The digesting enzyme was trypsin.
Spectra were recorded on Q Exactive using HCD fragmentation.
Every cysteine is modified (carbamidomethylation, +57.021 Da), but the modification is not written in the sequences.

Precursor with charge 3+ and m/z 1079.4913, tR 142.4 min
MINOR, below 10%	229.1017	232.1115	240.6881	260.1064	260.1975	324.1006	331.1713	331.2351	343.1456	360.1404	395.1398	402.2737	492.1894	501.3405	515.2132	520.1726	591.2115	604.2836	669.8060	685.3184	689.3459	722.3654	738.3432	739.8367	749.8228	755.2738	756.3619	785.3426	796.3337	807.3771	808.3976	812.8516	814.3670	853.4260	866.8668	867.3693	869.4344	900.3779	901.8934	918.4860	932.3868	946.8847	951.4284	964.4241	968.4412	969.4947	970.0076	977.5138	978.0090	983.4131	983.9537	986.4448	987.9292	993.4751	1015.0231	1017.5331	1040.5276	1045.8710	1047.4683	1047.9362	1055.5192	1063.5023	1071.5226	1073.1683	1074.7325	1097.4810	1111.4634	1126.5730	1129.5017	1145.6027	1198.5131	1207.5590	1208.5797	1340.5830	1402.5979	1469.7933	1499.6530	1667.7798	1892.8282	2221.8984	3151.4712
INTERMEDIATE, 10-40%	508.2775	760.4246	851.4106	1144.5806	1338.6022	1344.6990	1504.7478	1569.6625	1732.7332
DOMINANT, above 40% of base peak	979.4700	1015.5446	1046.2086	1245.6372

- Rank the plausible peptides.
  YLGRMTEQPMMCAYCVTEPSAGSDVAAIK, probability 0.99

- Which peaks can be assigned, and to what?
  229.1017 [internal-PM] | 232.1115 [internal-CV-CO] | 260.1064 [internal-CV] | 260.1975 [y2+] | 324.1006 [internal-YC] | 331.2351 [y3+] | 360.1404 [internal-PMM] | 395.1398 [internal-CAY] | 402.2737 [y4+] | 501.3405 [y5+] | 508.2775 [y11++] | 515.2132 [internal-PSAGSD] | 520.1726 [internal-PMMC] | 591.2115 [internal-PMMCA] | 604.2836 [b10++] | 669.8060 [b11++] | 722.3654 [b6+] | 749.8228 [b12++] | 760.4246 [y8+] | 785.3426 [b13++] | 851.4106 [b7+] | 866.8668 [b14++] | 867.3693 [b14++ M+1] | 918.4860 [y10+] | 946.8847 [b15++] | 968.4412 [y26+++] | 979.4700 [b8+] | 1015.5446 [y11+] | 1111.4634 [b18++] | 1126.5730 [y12-H2O+] | 1129.5017 [y21++] | 1144.5806 [y12+] | 1207.5590 [b10+] | 1245.6372 [y13+] | 1338.6022 [b11+] | 1344.6990 [y14+] | 1504.7478 [y15+] | 1569.6625 [b13+] | 1667.7798 [y16+] | 1732.7332 [b14+] | 2221.8984 [b18+]